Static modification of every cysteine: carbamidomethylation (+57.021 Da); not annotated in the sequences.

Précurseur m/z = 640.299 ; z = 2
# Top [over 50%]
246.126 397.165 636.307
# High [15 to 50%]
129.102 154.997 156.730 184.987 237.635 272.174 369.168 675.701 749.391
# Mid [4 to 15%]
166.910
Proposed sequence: DTGEQIEFANR (prob. 0.60)
Precursor neutral mass: 1278.583 Da
Peak labels:
* 636.307 = y5
* 749.391 = y6

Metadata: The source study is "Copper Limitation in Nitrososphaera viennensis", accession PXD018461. The sample analysed here came from Nitrososphaera viennensis EN76. Sample details: strain: EN76; material: cells; treatment: copper limitation (TETA chelator); time: 13 days; extract: TRIzol protein extract. The proteins were cleaved with trypsin. Data were collected on Q Exactive Plus. These are deconvoluted peaks, so an ion of higher charge, the precursor included, can appear at its 1+ m/z.